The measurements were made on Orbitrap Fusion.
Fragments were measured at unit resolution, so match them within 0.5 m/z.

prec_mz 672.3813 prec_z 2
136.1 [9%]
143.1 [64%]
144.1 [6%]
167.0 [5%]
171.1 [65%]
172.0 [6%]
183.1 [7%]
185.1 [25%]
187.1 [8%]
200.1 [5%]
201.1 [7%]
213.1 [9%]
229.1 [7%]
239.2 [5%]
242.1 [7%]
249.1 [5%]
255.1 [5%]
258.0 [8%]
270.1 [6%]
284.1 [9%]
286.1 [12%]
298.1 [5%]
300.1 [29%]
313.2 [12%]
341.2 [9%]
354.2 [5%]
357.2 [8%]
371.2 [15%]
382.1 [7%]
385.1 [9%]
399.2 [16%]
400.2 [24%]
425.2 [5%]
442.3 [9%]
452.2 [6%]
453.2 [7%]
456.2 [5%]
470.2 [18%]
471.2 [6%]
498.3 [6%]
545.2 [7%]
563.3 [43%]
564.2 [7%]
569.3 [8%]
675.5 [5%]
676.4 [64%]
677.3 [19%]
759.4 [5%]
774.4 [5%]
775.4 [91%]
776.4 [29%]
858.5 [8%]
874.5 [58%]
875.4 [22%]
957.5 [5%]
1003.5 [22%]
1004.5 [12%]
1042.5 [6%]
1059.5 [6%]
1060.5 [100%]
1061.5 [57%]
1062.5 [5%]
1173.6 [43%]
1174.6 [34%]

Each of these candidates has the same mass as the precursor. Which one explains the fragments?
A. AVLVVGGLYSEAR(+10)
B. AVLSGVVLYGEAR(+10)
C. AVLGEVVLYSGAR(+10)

Answer: C (AVLGEVVLYSGAR(+10)). The counts of b and y ions that match are 6 for A, 8 for B and 15 for C.

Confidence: 0.99
Peak labels: 1060.5 y10, 775.4 y7, 171.1 b2, 143.1 a2, 676.4 y6, 874.5 y8, 1061.5 y10 13C, 563.3 y5, 1173.6 y11, 1174.6 y11 13C, 776.4 y7 13C, 185.1 y1, 400.2 y4, 875.4 y8 13C, 1003.5 y9, 677.3 y6 13C, 470.2 b5, 313.2 y3, 1004.5 y9 13C, 442.3 a5, 341.2 b4, 136.1 immonium Y, 284.1 b3, 569.3 b6, 564.2 y5 13C, 382.1 y4-H2O, 453.2 b5-NH3, 545.2 y5-H2O, 452.2 b5-H2O, 1042.5 y10-H2O, 471.2 b5 13C, 239.2 y2-NH3, 167.0 y1-H2O